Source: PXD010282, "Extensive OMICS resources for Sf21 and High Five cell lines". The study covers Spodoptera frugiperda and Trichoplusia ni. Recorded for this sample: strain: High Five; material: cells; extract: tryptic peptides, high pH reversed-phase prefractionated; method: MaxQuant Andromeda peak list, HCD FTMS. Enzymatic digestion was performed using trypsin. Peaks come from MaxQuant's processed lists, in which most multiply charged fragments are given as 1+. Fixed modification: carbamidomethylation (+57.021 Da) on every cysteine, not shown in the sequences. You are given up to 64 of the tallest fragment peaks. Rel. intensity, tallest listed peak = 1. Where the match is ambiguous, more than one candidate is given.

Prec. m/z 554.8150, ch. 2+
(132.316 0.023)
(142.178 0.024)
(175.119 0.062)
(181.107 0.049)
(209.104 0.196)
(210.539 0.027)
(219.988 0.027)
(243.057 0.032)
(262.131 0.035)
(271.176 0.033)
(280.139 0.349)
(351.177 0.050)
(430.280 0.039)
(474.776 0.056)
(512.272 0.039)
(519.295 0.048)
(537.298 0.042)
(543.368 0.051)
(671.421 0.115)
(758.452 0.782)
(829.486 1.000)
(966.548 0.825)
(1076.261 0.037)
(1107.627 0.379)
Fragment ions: y1+ (175.12); internal AH-CO (181.11); internal AH (209.10); b3-H2O+ (262.13); y2-NH3+ (271.18); b3+ (280.14); b4+ (351.18); y4+ (430.28); y9-H2O++ (474.78); y10++ (519.30); y5+ (543.37); y6+ (671.42); y7+ (758.45); y8+ (829.49); y9+ (966.55)
Interpretation: AAHASQLAALR
How sure: confident
Calculated monoisotopic mass: 1107.6149 Da
Precursor mass error: +0.5 ppm
Matched intensity: 85%
Bonds covered: 8 of 10
From protein: Kinesin-like protein (LOC113504608, A0A7E5WR31)
Protein positions: 713-723
Measured neutral mass: 1107.615 Da